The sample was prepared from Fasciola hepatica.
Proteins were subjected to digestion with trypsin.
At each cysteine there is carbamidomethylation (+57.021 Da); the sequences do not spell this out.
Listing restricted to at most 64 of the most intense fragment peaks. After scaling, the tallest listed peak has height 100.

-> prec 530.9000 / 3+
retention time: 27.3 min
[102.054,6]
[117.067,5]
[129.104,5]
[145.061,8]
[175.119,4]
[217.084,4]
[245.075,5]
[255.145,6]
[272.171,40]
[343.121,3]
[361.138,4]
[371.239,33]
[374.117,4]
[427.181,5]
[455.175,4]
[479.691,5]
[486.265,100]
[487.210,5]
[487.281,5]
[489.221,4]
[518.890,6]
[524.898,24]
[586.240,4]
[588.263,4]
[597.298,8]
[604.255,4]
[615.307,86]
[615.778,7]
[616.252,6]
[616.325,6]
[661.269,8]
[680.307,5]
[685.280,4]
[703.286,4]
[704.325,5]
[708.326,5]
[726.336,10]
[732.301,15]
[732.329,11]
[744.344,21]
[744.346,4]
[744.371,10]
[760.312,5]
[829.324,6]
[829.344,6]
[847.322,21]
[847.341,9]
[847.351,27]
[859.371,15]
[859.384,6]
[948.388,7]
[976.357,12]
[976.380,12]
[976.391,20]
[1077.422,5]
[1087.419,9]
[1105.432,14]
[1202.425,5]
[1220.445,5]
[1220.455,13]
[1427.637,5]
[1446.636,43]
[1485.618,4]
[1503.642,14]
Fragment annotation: y1 175.119, y2 272.171, y3 371.239, y4 486.265, y5 615.307, y6 744.346, y7 859.384, y11^2 615.778, y12^2 680.307, y13 1446.636, y14 1503.642, b2 145.061, b4 361.138, b5 489.221, b6 604.255, b7 661.269, b8 732.329, b9 847.341, b10 976.380, b11 1105.432, b12 1220.455, y2-17 255.145, y5-18 597.298, y6-18 726.336, y14-18 1485.618, b4-18 343.121, b6-18 586.240, b9-18 829.324, b10-18^2 479.691, b11-18 1087.419, b12-18 1202.425, a2 117.067, a10 948.388, precursor-18^3 524.898, int(DE) 245.075, int(DEE) 374.117, E immonium 102.054
Sequences that fit:
1) SGSEKDGADEEDVPR 0.99
Modifications: none
Chemical formula: C62H99N19O30
Mass error: -1.5 ppm
Intensity explained: 70%
Bonds covered: 14 of 14
Neutral mass: 1589.678 Da